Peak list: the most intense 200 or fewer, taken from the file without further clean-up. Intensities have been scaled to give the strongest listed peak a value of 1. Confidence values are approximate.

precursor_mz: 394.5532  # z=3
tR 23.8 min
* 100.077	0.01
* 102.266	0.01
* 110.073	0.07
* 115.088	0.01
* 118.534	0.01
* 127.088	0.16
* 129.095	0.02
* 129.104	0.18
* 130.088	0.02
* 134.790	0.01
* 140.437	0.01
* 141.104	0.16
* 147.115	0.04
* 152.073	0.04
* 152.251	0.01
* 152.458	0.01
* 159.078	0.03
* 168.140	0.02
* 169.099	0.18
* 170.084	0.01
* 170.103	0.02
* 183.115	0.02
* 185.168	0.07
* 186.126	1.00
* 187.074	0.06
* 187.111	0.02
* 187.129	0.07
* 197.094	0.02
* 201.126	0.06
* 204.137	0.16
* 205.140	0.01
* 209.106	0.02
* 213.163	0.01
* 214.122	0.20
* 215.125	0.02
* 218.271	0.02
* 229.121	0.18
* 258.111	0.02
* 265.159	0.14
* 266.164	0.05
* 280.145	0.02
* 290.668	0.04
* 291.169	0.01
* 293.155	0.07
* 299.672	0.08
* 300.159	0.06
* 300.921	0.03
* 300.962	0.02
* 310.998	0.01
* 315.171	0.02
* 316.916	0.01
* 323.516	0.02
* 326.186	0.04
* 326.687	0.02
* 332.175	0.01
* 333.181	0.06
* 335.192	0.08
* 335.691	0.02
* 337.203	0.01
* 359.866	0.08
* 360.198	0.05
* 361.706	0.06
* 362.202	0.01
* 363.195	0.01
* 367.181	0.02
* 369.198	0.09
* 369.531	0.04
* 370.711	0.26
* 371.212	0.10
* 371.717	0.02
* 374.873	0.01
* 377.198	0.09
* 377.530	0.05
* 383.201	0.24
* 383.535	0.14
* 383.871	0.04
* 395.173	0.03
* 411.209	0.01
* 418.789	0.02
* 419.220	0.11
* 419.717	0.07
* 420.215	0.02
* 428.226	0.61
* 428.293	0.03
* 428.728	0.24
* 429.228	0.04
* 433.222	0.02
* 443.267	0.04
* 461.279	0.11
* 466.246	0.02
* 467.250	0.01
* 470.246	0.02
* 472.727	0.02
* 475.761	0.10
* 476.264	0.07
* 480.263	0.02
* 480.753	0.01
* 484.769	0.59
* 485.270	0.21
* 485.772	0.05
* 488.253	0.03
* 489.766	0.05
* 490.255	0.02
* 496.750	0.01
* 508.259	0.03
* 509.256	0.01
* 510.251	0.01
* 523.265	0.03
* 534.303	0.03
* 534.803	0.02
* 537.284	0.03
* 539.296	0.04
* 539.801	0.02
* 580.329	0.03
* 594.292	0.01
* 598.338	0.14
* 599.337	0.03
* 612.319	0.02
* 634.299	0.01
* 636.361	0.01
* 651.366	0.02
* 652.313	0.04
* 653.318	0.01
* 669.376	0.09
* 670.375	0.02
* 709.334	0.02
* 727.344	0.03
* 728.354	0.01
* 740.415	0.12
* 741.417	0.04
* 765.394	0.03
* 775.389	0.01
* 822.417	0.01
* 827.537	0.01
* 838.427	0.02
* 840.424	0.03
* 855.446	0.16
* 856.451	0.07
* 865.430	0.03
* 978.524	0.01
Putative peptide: NVIDAAHKEGK (prob. 0.99)
Chemical formula: C50H84N16O17 | Matched intensity: 71% | Bonds covered: 10 of 10 | Neutral mass: 1180.638 Da | Order not fixed by the main ion series: none
Marked peaks:
y1+: 147.115
y2+: 204.137
y3+: 333.181
y4+: 461.279
y5+: 598.338
y5++: 299.672
y6+: 669.376
y6++: 335.192
y7+: 740.415
y7++: 370.711
y8+: 855.446
y8++: 428.226
y9++: 484.769
y9+++: 323.516
y10++: 534.303
b2+: 214.122
b9++: 489.766
y1-H2O+: 129.104
y1-NH3+: 130.088
y2-NH3+: 187.111
y3-H2O+: 315.171
y4-H2O+: 443.267
y5-H2O+: 580.329
y5-H2O++: 290.668
y6-H2O+: 651.366
y6-H2O++: 326.186
y7-H2O++: 361.706
y7-NH3++: 362.202
y8-H2O++: 419.220
y9-H2O++: 475.761
b2-NH3+: 197.094
b9-H2O++: 480.753
a2+: 186.126
DA-CO internal: 159.078
VI-CO internal: 185.168
DA internal: 187.074
ID-CO internal: 201.126
AH internal: 209.106
VI internal: 213.163
ID internal: 229.121
DAA internal: 258.111
HK internal: 266.164
AAH internal: 280.145
IDA internal: 300.159
AHK internal: 337.203
DAAH internal: 395.173
AHKE internal: 466.246
imm H: 110.073
a2+ M+1: 187.129
y2+ M+1: 205.140
b2+ M+1: 215.125
y5-H2O++ M+1: 291.169
y6-H2O++ M+1: 326.687
y6++ M+1: 335.691
y7++ M+1: 371.212
y7++ M+2: 371.717
y8-H2O++ M+1: 419.717
y8-H2O++ M+2: 420.215
y8++ M+1: 428.728
y8++ M+2: 429.228
y9-H2O++ M+1: 476.264
y9++ M+1: 485.270
y9++ M+2: 485.772
y10++ M+1: 534.803
y5+ M+1: 599.337
y6+ M+1: 670.375
y7+ M+1: 741.417
y8+ M+1: 856.451

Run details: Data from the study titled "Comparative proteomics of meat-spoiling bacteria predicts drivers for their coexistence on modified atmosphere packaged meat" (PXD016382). Sample details: material: bacterial cells; medium: meat simulation medium; time: exponential growth phase. Proteins were proteolysed with trypsin. Precursors were fragmented using HCD; instrument: Q Exactive HF-X.